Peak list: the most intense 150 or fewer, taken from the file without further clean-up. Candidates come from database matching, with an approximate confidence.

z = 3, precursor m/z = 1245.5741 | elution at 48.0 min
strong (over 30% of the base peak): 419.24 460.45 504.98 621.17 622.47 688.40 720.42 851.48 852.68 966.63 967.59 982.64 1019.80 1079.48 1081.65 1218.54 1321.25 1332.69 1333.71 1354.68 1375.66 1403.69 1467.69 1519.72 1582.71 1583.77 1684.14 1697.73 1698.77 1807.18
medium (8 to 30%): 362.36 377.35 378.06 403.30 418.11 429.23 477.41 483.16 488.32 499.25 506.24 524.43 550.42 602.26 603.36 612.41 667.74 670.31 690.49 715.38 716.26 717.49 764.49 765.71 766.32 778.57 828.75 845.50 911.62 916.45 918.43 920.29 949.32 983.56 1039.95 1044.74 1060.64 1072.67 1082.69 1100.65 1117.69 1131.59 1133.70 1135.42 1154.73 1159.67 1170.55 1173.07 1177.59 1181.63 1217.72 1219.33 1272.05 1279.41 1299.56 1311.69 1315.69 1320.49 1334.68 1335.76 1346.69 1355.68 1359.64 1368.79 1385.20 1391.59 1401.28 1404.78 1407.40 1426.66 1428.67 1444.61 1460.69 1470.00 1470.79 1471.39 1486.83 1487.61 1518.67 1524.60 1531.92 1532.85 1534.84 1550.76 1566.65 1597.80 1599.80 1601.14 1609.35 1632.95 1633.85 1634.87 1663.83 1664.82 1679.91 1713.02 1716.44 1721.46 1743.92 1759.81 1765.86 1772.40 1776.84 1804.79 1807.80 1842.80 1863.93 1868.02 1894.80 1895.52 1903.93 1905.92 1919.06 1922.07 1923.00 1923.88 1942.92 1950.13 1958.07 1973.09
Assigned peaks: y6 (688.40), y7 (851.48), y8 (966.63), y9 (1081.65), y10 (1218.54), y11 (1332.69), y12 (1403.69), y13 (1550.76), y14 (1663.83), y15 (1776.84), y18(2+) (1019.80), b1 (419.24), b2 (506.24), b3 (621.17), b4 (720.42), b9 (1354.68), b10 (1467.69), b11 (1582.71), b12 (1697.73), b22(2+) (1385.20), b2-H2O (488.32), b3-H2O (603.36), y8+i (967.59), y9+i (1082.69), b9+i (1355.68), y12+i (1404.78), b11+i (1583.77), y14+i (1664.82), b12+i (1698.77)
Putative peptide: (+304.21)-NSDVM(+15.99)DC(+57.02)VILDDGGFLLM(+15.99)ANHDDYTNQIGR
Est. probability: 99%
Modified residues: an iTRAQ 8-plex tag on the N-terminus, oxidation on M5, carbamidomethylation on C7 and oxidation on M18 | Chemical formula: C149[13C]7H244N43[15N]O56S3 | Calculated monoisotopic mass: 3733.6965 Da | Mass error: +1.1 ppm | Matched intensity: 34% | Backbone bonds with an ion: 18 of 29 | Source protein: Voltage-dependent calcium channel subunit alpha-2/delta-1 (Cacna2d1, P54290) | Position in protein: 832-861 | Precursor neutral mass: 3733.700 Da | Order taken from the database: M5-I9, G13-F15, T25-R30

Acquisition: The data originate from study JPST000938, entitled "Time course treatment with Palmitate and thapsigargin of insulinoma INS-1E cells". Organism(s): Rattus rattus. Recorded for this sample: material: INS-1E insulinoma cells; strain: INS-1E. Digestion: trypsin. Which instrument and fragmentation? LTQ Orbitrap Velos and CID. Fragment masses are of low resolution, good to about 0.5 m/z.